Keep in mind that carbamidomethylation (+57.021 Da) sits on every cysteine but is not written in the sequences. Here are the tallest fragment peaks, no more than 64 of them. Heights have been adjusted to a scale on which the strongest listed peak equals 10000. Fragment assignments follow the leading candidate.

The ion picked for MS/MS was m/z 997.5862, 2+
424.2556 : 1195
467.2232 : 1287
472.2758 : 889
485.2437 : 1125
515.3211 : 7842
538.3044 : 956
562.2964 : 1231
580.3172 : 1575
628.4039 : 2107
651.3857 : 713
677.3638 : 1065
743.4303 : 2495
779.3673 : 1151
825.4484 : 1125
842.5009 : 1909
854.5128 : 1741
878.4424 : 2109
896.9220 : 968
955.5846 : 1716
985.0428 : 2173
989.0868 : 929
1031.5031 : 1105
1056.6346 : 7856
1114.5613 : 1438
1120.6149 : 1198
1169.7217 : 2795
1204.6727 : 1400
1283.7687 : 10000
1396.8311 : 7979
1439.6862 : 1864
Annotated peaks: 424.2556 is int PNVL | 515.3211 is y5 | 580.3172 is b6-H2O | 628.4039 is y6 | 651.3857 is int PNVLNI | 743.4303 is y7 | 825.4484 is b8 | 842.5009 is y8 | 955.5846 is y9 | 1056.6346 is y10 | 1169.7217 is y11 | 1283.7687 is y12 | 1396.8311 is y13
Assignment: ISSPNVLNITLVDLPGITK - firm
PTMs: none
Formula: C90H156N22O28
Precursor error: +6.0 ppm
Explained intensity: 69%
Bond coverage: 9 of 18
Neutral mass: 1993.158 Da
Order not shown by the fragments: I1-V6, P15-K19

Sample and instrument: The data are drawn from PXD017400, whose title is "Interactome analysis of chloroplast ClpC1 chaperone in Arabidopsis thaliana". Species sampled: Arabidopsis thaliana. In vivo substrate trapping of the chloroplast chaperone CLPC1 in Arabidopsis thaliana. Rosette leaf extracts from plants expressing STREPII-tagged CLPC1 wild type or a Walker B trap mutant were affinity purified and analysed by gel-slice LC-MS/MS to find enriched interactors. Sample details: material: rosette leaf, StrepTactin affinity eluate. The proteins underwent trypsin digestion. The peptides were measured on Q Exactive.